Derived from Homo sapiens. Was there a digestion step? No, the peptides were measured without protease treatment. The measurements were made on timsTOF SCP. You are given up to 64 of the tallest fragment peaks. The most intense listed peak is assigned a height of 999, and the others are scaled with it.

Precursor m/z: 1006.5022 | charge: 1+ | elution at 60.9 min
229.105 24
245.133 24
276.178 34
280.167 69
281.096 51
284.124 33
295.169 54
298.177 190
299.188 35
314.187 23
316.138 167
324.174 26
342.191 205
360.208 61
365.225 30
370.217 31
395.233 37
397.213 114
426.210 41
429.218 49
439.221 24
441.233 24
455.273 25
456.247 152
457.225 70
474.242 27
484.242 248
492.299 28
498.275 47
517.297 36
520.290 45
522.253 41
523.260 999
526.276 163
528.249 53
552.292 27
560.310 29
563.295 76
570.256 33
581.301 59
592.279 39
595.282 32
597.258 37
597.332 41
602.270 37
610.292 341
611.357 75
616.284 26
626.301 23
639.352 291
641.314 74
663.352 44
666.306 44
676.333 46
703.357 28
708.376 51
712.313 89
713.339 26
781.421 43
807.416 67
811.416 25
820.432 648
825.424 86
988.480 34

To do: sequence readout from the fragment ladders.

The precursor appears at m/z 1006.5022 with charge 1+; its neutral mass is 1005.495 Da.

Start at 19.018 (water plus a proton) and follow the y series from the C-terminus:
y2 295.169: +276.151 = a gap, perhaps L/I + Y
y3 426.210: +131.041 = M
y4 523.260: +97.050 = P
y5 610.292: +87.032 = S
y7 820.432: +210.140 = a gap, perhaps L/I + P
The gap from the last y ion to the whole peptide (MH+) is 186.07, which corresponds to a gap, perhaps W, or A + D, or E + G

Here is the b series, read from the N-terminus and starting from a proton (1.007):
b? 284.124: +283.117 = a gap, perhaps P + W
b? 397.213: +113.089 = L/I
b? 484.242: +87.029 = S
b? 581.301: +97.059 = P
b? 825.424: +244.123 = a gap, perhaps F + P, or L/I + M
Difference between MH+ less water and the last b ion: 163.07 = Y

Joining the ladders at b 284.124 and y 820.432: 97.05 = P
Joining the ladders at b 825.424 and y 295.169: 113.08 = L/I

What the steps support is <186.07>PLSPMLY; they leave the rest open. Mass does not tell L from I, so L stands for either.

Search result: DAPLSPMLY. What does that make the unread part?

Gap 186.07 -> DA (186.064)
Total: 1005.484 Da calculated, 1005.495 Da from the precursor.

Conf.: high, 99%
What each peak is: 295.169 [y2]; 426.210 [y3]; 523.260 [y4]; 610.292 [y5]; 820.432 [y7]; 284.124 [b3]; 397.213 [b4]; 484.242 [b5]; 581.301 [b6]; 825.424 [b8]; 592.279 [y5-H2O]; 563.295 [b6-H2O]; 807.416 [b8-H2O]; 456.247 [a5]; 988.480 [precursor-H2O]; 229.105 [PM internal]; 245.133 [ML internal]; 280.167 [PLS-H2O internal]; 298.177 [PLS internal]; 316.138 [SPM internal]; 342.191 [PML internal]; 395.233 [PLSP internal]; 429.218 [LSPM internal]; 526.276 [PLSPM internal]; 639.352 [PLSPML internal]